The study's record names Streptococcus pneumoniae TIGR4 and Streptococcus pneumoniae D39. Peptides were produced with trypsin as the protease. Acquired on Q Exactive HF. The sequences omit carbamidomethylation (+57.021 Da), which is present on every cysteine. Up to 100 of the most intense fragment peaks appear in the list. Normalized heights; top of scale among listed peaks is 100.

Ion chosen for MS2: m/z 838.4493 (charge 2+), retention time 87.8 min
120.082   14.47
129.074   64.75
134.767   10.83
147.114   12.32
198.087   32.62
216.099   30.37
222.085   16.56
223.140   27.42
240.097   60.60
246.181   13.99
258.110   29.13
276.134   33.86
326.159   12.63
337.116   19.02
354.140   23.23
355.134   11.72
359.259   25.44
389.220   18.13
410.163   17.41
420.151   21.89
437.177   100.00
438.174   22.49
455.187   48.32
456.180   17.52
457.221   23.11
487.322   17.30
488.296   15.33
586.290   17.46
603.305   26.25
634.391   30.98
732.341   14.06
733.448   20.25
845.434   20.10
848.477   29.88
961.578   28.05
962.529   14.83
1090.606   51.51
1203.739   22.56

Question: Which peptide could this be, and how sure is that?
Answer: EQNTIEIDVFQLVK (0.95)

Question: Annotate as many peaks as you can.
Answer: imm(F) 120.082, y1 147.114, NT-H2O internal 198.087, NT internal 216.099, b2-H2O 240.097, y2 246.181, b2 258.110, FQ internal 276.134, b3-H2O 354.140, y3 359.259, FQL internal 389.220, b4-H2O 455.187, b4-NH3 456.180, y4 487.322, b5 586.290, y5 634.391, y6 733.448, y7 848.477, y8 961.578, y9 1090.606

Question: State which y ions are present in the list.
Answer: y1, y2, y3, y4, y5, y6, y7, y8 and y9.

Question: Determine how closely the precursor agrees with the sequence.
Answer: The theoretical value, m/z 838.4487, yields a relative error of +0.7 ppm.